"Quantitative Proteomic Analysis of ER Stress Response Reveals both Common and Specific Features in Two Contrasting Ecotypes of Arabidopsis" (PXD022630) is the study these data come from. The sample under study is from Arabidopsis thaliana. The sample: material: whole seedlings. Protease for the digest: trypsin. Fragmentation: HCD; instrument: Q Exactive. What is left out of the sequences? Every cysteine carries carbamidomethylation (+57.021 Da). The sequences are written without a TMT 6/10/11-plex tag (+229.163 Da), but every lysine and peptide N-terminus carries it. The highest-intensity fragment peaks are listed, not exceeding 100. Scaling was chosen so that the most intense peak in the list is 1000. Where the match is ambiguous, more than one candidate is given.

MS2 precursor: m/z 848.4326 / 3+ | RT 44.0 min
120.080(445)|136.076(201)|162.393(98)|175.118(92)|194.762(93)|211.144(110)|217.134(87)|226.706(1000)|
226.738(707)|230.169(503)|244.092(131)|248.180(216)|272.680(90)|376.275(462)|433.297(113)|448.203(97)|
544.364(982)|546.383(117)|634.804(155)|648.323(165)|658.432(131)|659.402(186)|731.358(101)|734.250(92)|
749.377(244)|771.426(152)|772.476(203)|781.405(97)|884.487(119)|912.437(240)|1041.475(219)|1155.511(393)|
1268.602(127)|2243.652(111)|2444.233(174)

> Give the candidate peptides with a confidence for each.
AMTDTYENLFEAGVIDPAK (confidence 90%)

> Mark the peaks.
120.080 -> immonium F; 136.076 -> immonium Y; 230.169 -> intact tag; 244.092 -> int(EN); 376.275 -> y1; 544.364 -> y3; 648.323 -> b4; 731.358 -> b5-H2O; 749.377 -> b5; 772.476 -> y5; 912.437 -> b6; 1041.475 -> b7; 1155.511 -> b8; 1268.602 -> b9

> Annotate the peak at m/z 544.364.
m/z 544.364 = y3; the last 3 residues (PAK), charge 1+.